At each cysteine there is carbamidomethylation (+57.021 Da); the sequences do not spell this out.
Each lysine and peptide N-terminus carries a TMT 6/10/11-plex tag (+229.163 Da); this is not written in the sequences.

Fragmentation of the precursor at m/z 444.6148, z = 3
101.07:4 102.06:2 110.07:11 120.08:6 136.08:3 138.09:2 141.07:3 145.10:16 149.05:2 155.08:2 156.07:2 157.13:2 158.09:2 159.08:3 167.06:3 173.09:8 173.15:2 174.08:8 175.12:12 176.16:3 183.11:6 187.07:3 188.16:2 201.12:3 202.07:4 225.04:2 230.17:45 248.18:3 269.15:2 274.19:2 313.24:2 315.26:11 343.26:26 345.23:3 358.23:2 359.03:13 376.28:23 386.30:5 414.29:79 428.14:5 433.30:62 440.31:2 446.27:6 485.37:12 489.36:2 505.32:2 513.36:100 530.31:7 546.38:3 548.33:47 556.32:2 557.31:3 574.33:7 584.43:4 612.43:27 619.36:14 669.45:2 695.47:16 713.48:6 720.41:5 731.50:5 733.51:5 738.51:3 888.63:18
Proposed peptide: IAVVTADGK
Posterior probability: 99%
PTMs: only the fixed ones | Monoisotopic mass: 1330.8226 Da | Mass error: -0.0 ppm | Explained intensity: 76% | Bond coverage: 8 of 8
Annotated peaks: TA-CO internal (145.10), TA-H2O internal (155.08), AD-CO internal (159.08), TA internal (173.09), VT-H2O internal (183.11), AD internal (187.07), VT internal (201.12), tag ion (230.17), a1 (315.26), b1 (343.26), y1 (376.28), a2 (386.30), b2 (414.29), y2 (433.30), a3 (485.37), b3 (513.36), y3-H2O (530.31), y3 (548.33), a4 (584.43), b4 (612.43), y4 (619.36), b5-H2O (695.47), b5 (713.48), y5 (720.41)

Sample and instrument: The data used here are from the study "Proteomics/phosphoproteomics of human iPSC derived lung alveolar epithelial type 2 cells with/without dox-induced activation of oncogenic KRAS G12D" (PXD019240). The sample comes from Homo sapiens. The sample: strain: iPSC line with NKX2-1 GFP and SFTPC tdTomato reporters; material: iPSC-derived alveolar epithelial type 2 cells; genotype: doxycycline-inducible KRAS G12D in AAVS1; extract: whole proteome; tmt mix: doxycycline vs vehicle. Digestion: trypsin. Note that the instrument was Q Exactive HF-X. The software merged each recognised isotope cluster into one peak at charge 1.